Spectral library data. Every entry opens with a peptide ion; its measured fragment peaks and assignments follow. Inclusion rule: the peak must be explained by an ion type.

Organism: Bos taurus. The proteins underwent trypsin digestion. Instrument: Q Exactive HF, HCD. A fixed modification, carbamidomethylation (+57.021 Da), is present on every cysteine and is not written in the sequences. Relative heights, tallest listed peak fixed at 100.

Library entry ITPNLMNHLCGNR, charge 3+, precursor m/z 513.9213
> peak(110.072, 38) [imm H]
> peak(175.119, 100) [y1]
> peak(187.144, 86) [a2]
> peak(197.129, 19) [b2-H2O]
> peak(215.139, 46) [b2]
> peak(325.189, 28) [internal PNL]
> peak(435.705, 17) [y7²⁺]
> peak(442.545, 17) [y11³⁺]
> peak(501.232, 18) [y8²⁺]
> peak(506.213, 52) [y4]
> peak(557.767, 20) [y9²⁺]
> peak(558.267, 22) [y9²⁺ 13C]
> peak(606.276, 16) [y10-NH3²⁺]
> peak(619.303, 31) [y5]
> peak(663.313, 37) [y11²⁺]
> peak(870.397, 52) [y7]
> peak(1001.434, 44) [y8]
> peak(1114.526, 14) [y9]
Confidence: 0.99

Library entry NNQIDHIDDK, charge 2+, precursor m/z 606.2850
> peak(110.071, 22) [imm H]
> peak(129.102, 33) [y1-H2O]
> peak(130.086, 18) [y1-NH3]
> peak(147.113, 41) [y1]
> peak(201.099, 11) [a2]
> peak(212.066, 41) [b2-NH3]
> peak(229.093, 49) [b2]
> peak(243.108, 12) [internal NQ]
> peak(244.132, 8) [y2-H2O]
> peak(253.093, 23) [internal DH]
> peak(262.140, 100) [y2]
> peak(340.123, 25) [b3-NH3]
> peak(357.150, 33) [b3]
> peak(366.177, 36) [internal IDH]
> peak(377.166, 35) [y3]
> peak(479.260, 9) [internal IDHI]
> peak(481.202, 24) [internal DHID]
> peak(483.235, 8) [y8-H2O²⁺]
> peak(483.729, 14) [y8-NH3²⁺]
> peak(490.249, 29) [y4]
> peak(549.261, 12) [y9²⁺]
> peak(597.772, 17) [parent-NH3²⁺]
> peak(627.307, 49) [y5]
> peak(694.327, 8) [a6]
> peak(722.324, 16) [b6]
> peak(724.322, 14) [y6-H2O]
> peak(742.333, 74) [y6]
> peak(837.399, 17) [y7-H2O]
> peak(855.419, 69) [y7]
> peak(933.405, 16) [b8-NH3]
> peak(950.430, 22) [b8]
> peak(965.464, 11) [y8-H2O]
> peak(966.453, 28) [y8-NH3]
> peak(983.474, 22) [y8]
> peak(1048.431, 7) [b9-NH3]
Confidence: 0.99

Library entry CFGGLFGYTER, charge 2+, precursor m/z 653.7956
> peak(120.081, 13) [imm F]
> peak(133.043, 17) [a1]
> peak(136.076, 10) [imm Y]
> peak(175.119, 26) [y1]
> peak(280.112, 89) [a2]
> peak(308.105, 9) [b2]
> peak(365.127, 12) [b3]
> peak(422.149, 8) [b4]
> peak(568.276, 6) [y4]
> peak(625.292, 30) [y5]
> peak(772.359, 45) [y6]
> peak(885.445, 13) [y7]
> peak(942.464, 19) [y8]
> peak(999.486, 100) [y9]
> peak(1146.553, 12) [y10]
Confidence: 0.99

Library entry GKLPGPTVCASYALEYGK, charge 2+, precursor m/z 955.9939
> peak(129.102, 15) [y1-H2O]
> peak(147.113, 8) [y1]
> peak(186.124, 41) [b2]
> peak(204.134, 25) [y2]
> peak(281.197, 25) [b3-H2O]
> peak(299.208, 22) [b3]
> peak(367.197, 30) [y3]
> peak(452.249, 11) [internal PGPTV]
> peak(496.236, 15) [y4]
> peak(609.323, 8) [y5]
> peak(680.361, 8) [y6]
> peak(729.848, 19) [y13²⁺]
> peak(797.889, 13) [y15-H2O²⁺]
> peak(806.885, 100) [y15²⁺]
> peak(843.420, 8) [y7]
> peak(863.433, 20) [y16²⁺]
> peak(930.457, 13) [y8]
> peak(946.981, 15) [parent-H2O²⁺]
> peak(1001.494, 14) [y9]
> peak(1161.523, 38) [y10]
> peak(1260.590, 15) [y11]
> peak(1458.690, 12) [y13]
> peak(1515.720, 19) [y14]
> peak(1544.779, 7) [b15]
> peak(1612.767, 52) [y15]
Confidence: 0.99